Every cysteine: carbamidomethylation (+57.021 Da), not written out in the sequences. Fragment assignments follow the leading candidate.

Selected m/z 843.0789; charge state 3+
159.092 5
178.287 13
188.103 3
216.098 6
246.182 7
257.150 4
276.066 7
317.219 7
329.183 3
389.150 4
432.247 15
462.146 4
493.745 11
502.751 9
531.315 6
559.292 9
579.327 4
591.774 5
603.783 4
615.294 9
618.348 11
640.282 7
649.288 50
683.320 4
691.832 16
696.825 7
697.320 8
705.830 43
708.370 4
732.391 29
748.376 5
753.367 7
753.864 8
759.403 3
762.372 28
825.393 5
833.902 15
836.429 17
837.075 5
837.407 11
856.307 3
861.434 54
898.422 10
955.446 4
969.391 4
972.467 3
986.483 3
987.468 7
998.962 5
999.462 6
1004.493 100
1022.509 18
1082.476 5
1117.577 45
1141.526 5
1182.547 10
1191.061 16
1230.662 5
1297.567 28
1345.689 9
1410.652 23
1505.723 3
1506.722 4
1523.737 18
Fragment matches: 246.182: y2 +VK, 317.219: y3 +A, 432.247: y4 +D, 531.315: y5 +V, 618.348: y6 +S, 732.391: y7 +N, 861.434: y8 +E, 1004.493: y9 +E(me), 502.751: y9 2+, 1117.577: y10 +L, 559.292: y10 2+, 1230.662: y11 +L, 1345.689: y12 +D, 1505.723: y13 +C, 753.367: y13 2+, 216.098: b2 +NT, 329.183: b3 +L, 579.327: b5 +LH, 708.370: b6 +E, 836.429: b7 +Q, 1022.509: b8 +W, 1182.547: b9 +C, 591.774: b9 2+, 1297.567: b10 +D, 649.288: b10 2+, 1410.652: b11 +L, 705.830: b11 2+, 1523.737: b12 +L, 762.372: b12 2+, 833.902: b13 2+ +E(me), 898.422: b14 2+ +E, 955.446: b15 2+ +N, 998.962: b16 2+ +S, 1141.526: b19 2+ +VDA, 1191.061: b20 2+ +V, 986.483: y9-H2O, 987.468: y9-NH3, 493.745: y9-H2O 2+, 640.282: b10-H2O 2+, 696.825: b11-H2O 2+, 697.320: b11-NH3 2+, 1506.722: b12-NH3, 753.864: b12-NH3 2+, 825.393: b13-NH3 2+, 188.103: a2, 837.075: precursor-H2O 3+, 837.407: precursor-NH3 3+, 257.150: int(LE(me)), 276.066: int(CD), 389.150: int(CDL), 462.146: int(WCD), 159.092: imm(W), 999.462: b16 2+ isotope
Peptide call: NTLLHEQWCDLLE(me)ENSVDAVK
Match confidence: 90%
Could also be: none
Modifications: methylation on E13
Matched intensity: 91%
Backbone bonds with an ion: 18 of 20
Protein's organism: Escherichia coli
Residues whose order the peaks leave open: N1-T2, L4-H5

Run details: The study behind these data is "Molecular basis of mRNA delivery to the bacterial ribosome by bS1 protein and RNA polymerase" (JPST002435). Source species: Escherichia coli. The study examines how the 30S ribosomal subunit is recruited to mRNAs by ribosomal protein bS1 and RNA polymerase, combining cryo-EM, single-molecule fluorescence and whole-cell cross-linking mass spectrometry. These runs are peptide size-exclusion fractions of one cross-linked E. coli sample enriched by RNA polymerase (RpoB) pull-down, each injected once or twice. Recorded for this sample: fraction: peptide SEC fraction 8. Protease: trypsin. Instrument: Orbitrap Fusion Lumos (fragmentation by HCD).